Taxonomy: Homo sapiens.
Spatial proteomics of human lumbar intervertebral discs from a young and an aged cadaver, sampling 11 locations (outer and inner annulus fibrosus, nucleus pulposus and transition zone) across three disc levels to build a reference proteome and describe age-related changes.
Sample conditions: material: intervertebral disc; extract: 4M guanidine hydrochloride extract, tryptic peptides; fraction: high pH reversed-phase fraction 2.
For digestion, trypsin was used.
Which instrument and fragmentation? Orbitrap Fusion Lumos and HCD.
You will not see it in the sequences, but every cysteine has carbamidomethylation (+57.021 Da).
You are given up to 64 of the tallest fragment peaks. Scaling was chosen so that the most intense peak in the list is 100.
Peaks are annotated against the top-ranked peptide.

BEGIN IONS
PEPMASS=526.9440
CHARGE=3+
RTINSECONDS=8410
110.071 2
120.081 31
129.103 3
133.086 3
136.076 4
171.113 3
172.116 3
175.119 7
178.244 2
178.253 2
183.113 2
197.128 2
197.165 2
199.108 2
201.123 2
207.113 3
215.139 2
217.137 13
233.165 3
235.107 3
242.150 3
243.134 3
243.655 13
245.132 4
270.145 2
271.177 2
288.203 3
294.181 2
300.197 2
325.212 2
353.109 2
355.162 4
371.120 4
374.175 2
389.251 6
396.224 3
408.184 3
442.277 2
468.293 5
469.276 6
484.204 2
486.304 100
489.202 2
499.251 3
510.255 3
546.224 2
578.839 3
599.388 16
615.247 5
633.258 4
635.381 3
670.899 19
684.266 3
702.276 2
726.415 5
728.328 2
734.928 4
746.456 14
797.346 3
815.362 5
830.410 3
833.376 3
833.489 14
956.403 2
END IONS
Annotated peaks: 175.119: y1 +R | 288.203: y2 +L | 389.251: y3 +T | 486.304: y4 +P | 243.655: y4^2+ | 599.388: y5 +L | 300.197: y5^2+ | 746.456: y6 +F | 833.489: y7 +S | 245.132: b2 +MI | 374.175: b3 +E | 489.202: b4 +N(deam) | 546.224: b5 +G | 633.258: b6 +S | 833.376: b8 +LS | 271.177: y2-17 | 468.293: y4-18 | 469.276: y4-17 | 615.247: b6-18 | 728.328: b7-18 | 815.362: b8-18 | 217.137: a2 | 171.113: PT-28 internal | 183.113: SL-18 internal | 197.128: TL-18 internal | 199.108: PT internal | 201.123: SL internal | 207.113: SF-28 internal | 215.139: TL internal | 235.107: SF internal | 243.134: IE internal | 120.081: Imm-F
Ranking:
1) MIEN(deam)GSLSFLPTLR (confidence 0.99)
Calculated mass: 1577.8123 Da
Explained intensity: 73%
Bonds covered: 12 of 13
Taxon: Homo sapiens
Observed mass: 1577.810 Da
Order not shown by the fragments: M1-I2